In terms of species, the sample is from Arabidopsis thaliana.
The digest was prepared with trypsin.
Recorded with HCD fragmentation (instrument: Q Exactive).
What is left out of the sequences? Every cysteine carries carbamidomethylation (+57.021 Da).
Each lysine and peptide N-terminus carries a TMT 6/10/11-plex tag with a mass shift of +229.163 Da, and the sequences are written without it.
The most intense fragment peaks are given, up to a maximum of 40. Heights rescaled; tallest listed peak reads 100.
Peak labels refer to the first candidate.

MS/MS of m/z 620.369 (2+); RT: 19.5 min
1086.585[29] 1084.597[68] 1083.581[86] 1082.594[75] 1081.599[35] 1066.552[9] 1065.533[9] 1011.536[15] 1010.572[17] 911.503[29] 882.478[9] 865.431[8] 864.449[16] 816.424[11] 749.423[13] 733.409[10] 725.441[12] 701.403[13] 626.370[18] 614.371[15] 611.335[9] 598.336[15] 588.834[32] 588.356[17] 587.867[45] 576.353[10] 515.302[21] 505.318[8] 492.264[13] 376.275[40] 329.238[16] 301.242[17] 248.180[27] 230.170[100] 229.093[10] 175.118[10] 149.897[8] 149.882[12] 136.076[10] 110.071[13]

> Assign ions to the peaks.
376.275 y1+ +K, 626.370 y3+ +SY, 725.441 y4+ +V, 911.503 y6+ +GE, 329.238 b1+ +V, 515.302 b3+ +GE, 614.371 b4+ +V, 701.403 b5+ +S, 301.242 a1+, 136.076 immonium Y, 230.170 whole tag

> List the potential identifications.
VGEVSYK, probability 98%

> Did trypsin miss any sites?
None.

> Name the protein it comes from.
REF/SRPP-like protein At1g67360 (At1g67360, Q9FYF7), residues 81 to 87 (shared; other genes: 3).

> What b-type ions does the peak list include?
b1, b3, b4 and b5.